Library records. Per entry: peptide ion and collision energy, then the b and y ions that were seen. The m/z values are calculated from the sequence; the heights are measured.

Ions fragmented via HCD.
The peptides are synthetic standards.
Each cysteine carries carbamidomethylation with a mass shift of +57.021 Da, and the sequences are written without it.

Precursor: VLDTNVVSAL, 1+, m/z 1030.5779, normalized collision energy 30
213.160=4700 [b2]
328.187=2100 [b3]
429.234=1500 [b4]
543.277=7700 [b5]
642.346=10000 [b6]
741.414=1300 [b7]

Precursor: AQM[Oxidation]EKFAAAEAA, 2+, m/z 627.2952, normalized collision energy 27
161.092=7202 [y2]
200.103=3101 [b2]
290.135=600 [y3]
347.138=800 [b3]
361.172=700 [y4]
447.213=3101 [b8^2+]
476.181=800 [b4]
482.731=5000 [b9^2+]
547.253=10000 [b10^2+]
582.771=3799 [b11^2+]
751.344=900 [b6]
822.381=2200 [b7]
893.419=3501 [b8]
907.452=2300 [y9]
964.456=5000 [b9]
1054.487=2300 [y10]
1093.498=4500 [b10]

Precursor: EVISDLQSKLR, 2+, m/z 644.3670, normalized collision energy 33
175.119=1200 [y1]
229.118=6099 [b2]
288.203=800 [y2]
342.202=600 [b3]
372.740=700 [y6^2+]
416.298=500 [y3]
429.234=300 [b4]
430.253=800 [y7^2+]
473.769=3301 [y8^2+]
503.330=2400 [y4]
530.311=5098 [y9^2+]
544.261=400 [b5]
579.846=700 [y10^2+]
631.389=3000 [y5]
657.345=100 [b6]
744.473=3501 [y6]
859.500=2900 [y7]
946.532=10000 [y8]
1059.616=4700 [y9]

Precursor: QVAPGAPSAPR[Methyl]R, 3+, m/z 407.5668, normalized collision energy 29
175.119=600 [y1]
221.648=100 [y3^2+]
228.134=700 [b2]
299.171=300 [b3]
349.209=2500 [y6^2+]
384.727=900 [y7^2+]
413.238=4299 [y8^2+]
442.288=300 [y3]
453.246=600 [b5]
461.764=10000 [y9^2+]
497.283=6602 [y10^2+]
546.817=400 [y11^2+]
697.410=1000 [y6]
825.469=200 [y8]

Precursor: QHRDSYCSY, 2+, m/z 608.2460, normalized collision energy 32
182.081=10000 [y1]
266.125=658 [b2]
269.113=9077 [y2]
394.178=3289 [b6^2+]
422.226=921 [b3]
429.144=2632 [y3]
474.193=2896 [b7^2+]
517.709=3684 [b8^2+]
537.253=1184 [b4]
544.217=789 [y8^2+]
624.285=1842 [b5]
787.348=5659 [b6]
947.379=1578 [b7]
950.367=4343 [y7]
1034.411=1184 [b8]
1087.426=921 [y8]